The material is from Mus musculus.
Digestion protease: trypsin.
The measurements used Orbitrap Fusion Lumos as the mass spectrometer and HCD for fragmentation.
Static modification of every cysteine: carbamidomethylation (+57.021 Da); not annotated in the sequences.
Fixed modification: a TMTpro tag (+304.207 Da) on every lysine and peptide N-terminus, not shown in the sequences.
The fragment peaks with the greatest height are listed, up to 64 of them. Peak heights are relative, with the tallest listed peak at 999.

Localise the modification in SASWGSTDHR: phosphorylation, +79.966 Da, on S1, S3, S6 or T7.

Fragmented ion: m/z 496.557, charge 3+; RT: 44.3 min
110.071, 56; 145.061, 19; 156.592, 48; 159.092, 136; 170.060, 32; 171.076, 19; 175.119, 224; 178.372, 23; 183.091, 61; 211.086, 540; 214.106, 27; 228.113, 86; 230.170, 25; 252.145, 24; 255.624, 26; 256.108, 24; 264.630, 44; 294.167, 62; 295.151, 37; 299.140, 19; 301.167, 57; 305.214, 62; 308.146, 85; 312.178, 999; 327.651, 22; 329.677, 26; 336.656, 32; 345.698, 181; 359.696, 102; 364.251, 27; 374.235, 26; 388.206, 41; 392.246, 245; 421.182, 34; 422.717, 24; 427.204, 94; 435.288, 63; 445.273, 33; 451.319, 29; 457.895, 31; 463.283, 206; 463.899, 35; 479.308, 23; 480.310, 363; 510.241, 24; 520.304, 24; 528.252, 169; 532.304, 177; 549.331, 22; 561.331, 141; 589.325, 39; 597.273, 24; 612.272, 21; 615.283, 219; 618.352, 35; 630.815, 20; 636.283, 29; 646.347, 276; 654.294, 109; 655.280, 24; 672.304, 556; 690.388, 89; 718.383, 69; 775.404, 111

Localization to S3 is in line with b1 at 392.246 and b2 at 463.283; localization to S1 is not. Checked against y5^2 at 308.146, y5 at 615.283 and y6 at 672.304: S3 fits, no fit for S6. Fits S3, not T7: y4 at 528.252, y5 at 615.283 and y6 at 672.304. The peptide is SAS(ph)WGSTDHR, with the modification on S3.

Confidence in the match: confident, 98%
Assigned peaks: 110.07 [Imm-H] | 145.06 [GS internal] | 156.59 [y2^2] | 159.09 [Imm-W] | 175.12 [y1] | 214.11 [y3^2] | 255.62 [y4-H2O^2] | 264.63 [y4^2] | 294.17 [y2-H2O] | 295.15 [y2-NH3] | 299.14 [y5-H2O^2] | 305.21 [intact tag] | 308.15 [y5^2] | 312.18 [y2] | 327.65 [y6-H2O^2] | 336.66 [y6^2] | 364.25 [a1] | 392.25 [b1] | 421.18 [y7-NH3^2] | 427.20 [y3] | 435.29 [a2] | 445.27 [b2-H2O] | 463.28 [b2] | 463.90 [precursor-H3PO4^3] | 510.24 [y4-H2O] | 528.25 [y4] | 532.30 [b3-H3PO4] | 597.27 [y5-H2O] | 612.27 [b3-H2O] | 615.28 [y5] | 654.29 [y6-H2O] | 655.28 [y6-NH3] | 672.30 [y6] | 718.38 [b4-H3PO4] | 775.40 [b5-H3PO4]